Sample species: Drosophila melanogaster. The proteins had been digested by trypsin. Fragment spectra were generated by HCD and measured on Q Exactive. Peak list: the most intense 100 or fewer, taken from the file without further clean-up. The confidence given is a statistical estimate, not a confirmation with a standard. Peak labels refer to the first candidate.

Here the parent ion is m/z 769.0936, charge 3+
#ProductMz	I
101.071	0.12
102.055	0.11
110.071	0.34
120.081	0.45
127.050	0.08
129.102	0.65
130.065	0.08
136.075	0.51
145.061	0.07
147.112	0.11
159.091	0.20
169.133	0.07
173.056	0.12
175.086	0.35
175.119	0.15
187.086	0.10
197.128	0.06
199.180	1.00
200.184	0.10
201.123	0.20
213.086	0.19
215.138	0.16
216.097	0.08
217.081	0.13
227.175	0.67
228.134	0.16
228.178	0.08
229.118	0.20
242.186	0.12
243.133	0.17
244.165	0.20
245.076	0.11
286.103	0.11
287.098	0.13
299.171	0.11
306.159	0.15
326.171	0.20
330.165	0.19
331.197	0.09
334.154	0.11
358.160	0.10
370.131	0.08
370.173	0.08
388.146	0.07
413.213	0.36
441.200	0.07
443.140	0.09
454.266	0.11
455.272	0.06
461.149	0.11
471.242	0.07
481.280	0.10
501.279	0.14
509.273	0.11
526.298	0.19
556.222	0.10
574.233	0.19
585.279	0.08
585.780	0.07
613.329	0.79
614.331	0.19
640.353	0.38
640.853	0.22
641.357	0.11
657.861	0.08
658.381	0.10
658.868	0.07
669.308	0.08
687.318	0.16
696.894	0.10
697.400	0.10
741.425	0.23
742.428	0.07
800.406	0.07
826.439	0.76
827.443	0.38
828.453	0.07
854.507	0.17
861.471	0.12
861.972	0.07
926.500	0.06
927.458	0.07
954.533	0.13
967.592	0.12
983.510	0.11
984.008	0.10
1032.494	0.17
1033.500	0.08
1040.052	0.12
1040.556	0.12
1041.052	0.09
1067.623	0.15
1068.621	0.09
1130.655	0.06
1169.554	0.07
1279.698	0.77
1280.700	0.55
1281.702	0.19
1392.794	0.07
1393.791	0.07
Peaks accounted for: y1 +R = 175.119 | y5 = 501.279 | y8 +PVE = 826.439 | y9 +K = 954.533 | y10 +L = 1067.623 | y12 +PD = 1279.698 | y12^2 = 640.353 | y13 +L = 1392.794 | y13^2 = 696.894 | y16^2 +SEL = 861.471 | y18^2 +DE = 983.510 | y19^2 +L = 1040.052 | b2 +IL = 227.175 | b7 = 800.406 | a2 = 199.180 | int. LPD = 326.171 | int. SEL = 330.165 | int. LDE = 358.160 | int. PDLK = 454.266 | int. DESE = 461.149 | int. LLDE = 471.242 | immonium E = 102.055 | a2 isotope = 200.184 | b2 isotope = 228.178 | int. PDLK isotope = 455.272 | y12^2 isotope = 640.853 | y12^2 2nd isotope = 641.357 | y13^2 isotope = 697.400 | y8 isotope = 827.443 | y8 2nd isotope = 828.453 | y16^2 isotope = 861.972 | y18^2 isotope = 984.008 | y19^2 isotope = 1040.556 | y19^2 2nd isotope = 1041.052 | y10 isotope = 1068.621 | y12 isotope = 1280.700 | y12 2nd isotope = 1281.702 | y13 isotope = 1393.791
Shortlist:
- ILLDESELLPDLKPVEGTAPR | 99%
Molecular formula: C103H173N25O34
Theoretical neutral mass: 2304.2577 Da
Error: +0.6 ppm
Backbone bonds with an ion: 11 of 20
Order not fixed by the main ion series: D4-E5, S6-E7, P10-D11, P14-E16, G17-P20